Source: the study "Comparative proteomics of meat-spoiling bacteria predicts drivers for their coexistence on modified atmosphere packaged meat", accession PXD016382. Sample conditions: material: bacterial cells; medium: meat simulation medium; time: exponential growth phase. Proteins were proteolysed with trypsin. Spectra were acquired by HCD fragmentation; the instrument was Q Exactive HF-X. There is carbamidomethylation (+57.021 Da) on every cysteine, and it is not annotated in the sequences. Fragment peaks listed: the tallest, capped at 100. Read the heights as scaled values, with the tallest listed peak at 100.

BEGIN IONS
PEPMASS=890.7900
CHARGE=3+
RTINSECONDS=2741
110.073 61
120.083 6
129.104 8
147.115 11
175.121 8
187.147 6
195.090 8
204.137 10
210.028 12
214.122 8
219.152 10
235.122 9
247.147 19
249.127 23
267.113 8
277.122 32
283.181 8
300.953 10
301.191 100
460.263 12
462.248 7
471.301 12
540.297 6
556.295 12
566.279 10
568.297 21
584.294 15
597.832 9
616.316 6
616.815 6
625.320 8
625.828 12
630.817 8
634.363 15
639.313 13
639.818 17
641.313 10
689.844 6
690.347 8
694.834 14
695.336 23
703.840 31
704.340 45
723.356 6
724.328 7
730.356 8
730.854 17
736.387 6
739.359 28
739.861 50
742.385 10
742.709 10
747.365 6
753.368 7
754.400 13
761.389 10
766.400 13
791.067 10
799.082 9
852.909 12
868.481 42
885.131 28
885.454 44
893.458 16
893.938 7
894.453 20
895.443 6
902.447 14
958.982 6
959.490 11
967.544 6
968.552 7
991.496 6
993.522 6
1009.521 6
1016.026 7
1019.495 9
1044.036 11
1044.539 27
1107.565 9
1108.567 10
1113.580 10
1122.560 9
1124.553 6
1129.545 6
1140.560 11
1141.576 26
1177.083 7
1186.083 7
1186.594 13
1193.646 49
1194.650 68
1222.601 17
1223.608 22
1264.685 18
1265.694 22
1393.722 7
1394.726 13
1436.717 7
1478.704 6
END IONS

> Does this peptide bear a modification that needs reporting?
Negative.

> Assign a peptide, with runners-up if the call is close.
* EFIGHGIGPTMHEAPEVPHYGLPGK 0.99

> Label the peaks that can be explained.
147.115 y1 +K, 204.137 y2 +G, 301.191 y3 +P, 471.301 y5 +GL, 634.363 y6 +Y, 868.481 y8 +PH, 967.544 y9 +V, 1193.646 y11 +PE, 1264.685 y12 +A, 1393.722 y13 +E, 958.982 y18 2+, 1044.036 y20 2+ +GI, 277.122 b2 +EF, 584.294 b5 +IGH, 641.313 b6 +G, 754.400 b7 +I, 1009.521 b10 +GPT, 1140.560 b11 +M, 639.313 b12 2+ +H, 703.840 b13 2+ +E, 739.359 b14 2+ +A, 129.104 y1-H2O, 283.181 y3-H2O, 566.279 b5-H2O, 736.387 b7-H2O, 1122.560 b11-H2O, 694.834 b13-H2O 2+, 730.356 b14-H2O 2+, 249.127 a2, 556.295 a5, 568.297 PHYGL internal, 723.356 PEVPHY internal, 110.073 imm H, 120.083 imm F, 639.818 b12 2+ iso1, 695.336 b13-H2O 2+ iso1, 704.340 b13 2+ iso1, 739.861 b14 2+ iso1, 959.490 y18 2+ iso1, 968.552 y9 iso1, 1044.539 y20 2+ iso1, 1194.650 y11 iso1, 1265.694 y12 iso1

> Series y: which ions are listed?
y1, y2, y3, y5, y6, y8, y9, y11, y12, y13, y18 and y20.

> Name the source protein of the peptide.
Methionine aminopeptidase (mapA, A0A2X0QEF2, Brochothrix thermosphacta), residues 167 to 191.

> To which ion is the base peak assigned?
m/z 301.191 is due to y3, that is, the last 3 residues (PGK), charge 1+.

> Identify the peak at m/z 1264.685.
m/z 1264.685 is identified as y12, representing the last 12 residues (APEVPHYGLPGK), charge 1+.